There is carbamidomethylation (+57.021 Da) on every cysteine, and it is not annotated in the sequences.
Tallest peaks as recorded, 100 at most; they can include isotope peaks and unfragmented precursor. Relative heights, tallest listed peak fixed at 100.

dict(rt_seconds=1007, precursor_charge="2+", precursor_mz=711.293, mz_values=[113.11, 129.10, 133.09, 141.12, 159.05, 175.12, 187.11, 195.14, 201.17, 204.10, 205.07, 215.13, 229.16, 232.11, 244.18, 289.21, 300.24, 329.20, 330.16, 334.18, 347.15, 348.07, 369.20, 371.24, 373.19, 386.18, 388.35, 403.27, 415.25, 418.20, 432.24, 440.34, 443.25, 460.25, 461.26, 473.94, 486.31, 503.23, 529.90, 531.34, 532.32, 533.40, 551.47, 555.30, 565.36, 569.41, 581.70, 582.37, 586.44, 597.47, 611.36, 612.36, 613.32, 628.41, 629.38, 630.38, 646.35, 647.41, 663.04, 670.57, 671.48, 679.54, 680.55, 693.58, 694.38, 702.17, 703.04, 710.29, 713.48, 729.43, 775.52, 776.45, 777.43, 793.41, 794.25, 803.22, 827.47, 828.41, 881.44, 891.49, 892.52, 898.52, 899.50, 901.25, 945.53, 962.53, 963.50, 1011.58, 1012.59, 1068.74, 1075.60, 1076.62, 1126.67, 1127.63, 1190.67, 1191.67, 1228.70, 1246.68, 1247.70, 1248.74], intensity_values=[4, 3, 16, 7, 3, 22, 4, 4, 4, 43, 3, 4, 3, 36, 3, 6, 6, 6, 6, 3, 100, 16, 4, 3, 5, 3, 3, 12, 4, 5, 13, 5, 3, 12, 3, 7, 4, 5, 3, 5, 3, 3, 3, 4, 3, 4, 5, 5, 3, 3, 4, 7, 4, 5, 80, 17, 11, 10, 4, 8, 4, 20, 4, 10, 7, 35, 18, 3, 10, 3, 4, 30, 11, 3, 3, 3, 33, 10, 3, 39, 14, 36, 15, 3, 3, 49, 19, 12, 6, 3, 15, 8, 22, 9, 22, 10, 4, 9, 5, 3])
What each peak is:
175.12 y(1) +R
289.21 y(2) +N
403.27 y(3) +N
532.32 y(4) +E
629.38 y(5) +P
776.45 y(6) +M(+15.99)
891.49 y(7) +D
962.53 y(8) +A
1075.60 y(9) +L
1190.67 y(10) +D
232.11 b(2) +CA
347.15 b(3) +D
460.25 b(4) +L
531.34 b(5) +A
646.35 b(6) +D
793.41 b(7) +M(+15.99)
611.36 y(5)-H2O
612.36 y(5)-NH3
945.53 y(8)-NH3
329.20 b(3)-H2O
628.41 b(6)-H2O
133.09 a(1)
204.10 a(2)
432.24 a(4)
503.23 a(5)
702.17 precursor-H2O²⁺
461.26 b(4) 13C
613.32 y(5)-NH3 13C
630.38 y(5) 13C
777.43 y(6) 13C
892.52 y(7) 13C
963.50 y(8) 13C
1076.62 y(9) 13C
1191.67 y(10) 13C
Top candidate: CADLADM(+15.99)PENNR [99%]
Mods: oxidation on M7
Chemical formula: C54H88N18O23S2
Theoretical neutral mass: 1420.5711 Da
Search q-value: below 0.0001
Protein match: Transmembrane protein (TGME49_277920, A0A125YJC5)
Location: 77-88
Taxon: Toxoplasma gondii
Precursor neutral mass: 1420.571 Da
Residues the ladder does not order: C1-A2

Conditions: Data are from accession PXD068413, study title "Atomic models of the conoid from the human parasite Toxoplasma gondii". The sample under study is from Toxoplasma gondii. Digestion enzyme: trypsin. Note that the instrument was Orbitrap Eclipse. Fragments were measured at unit resolution, so match them within 0.5 m/z.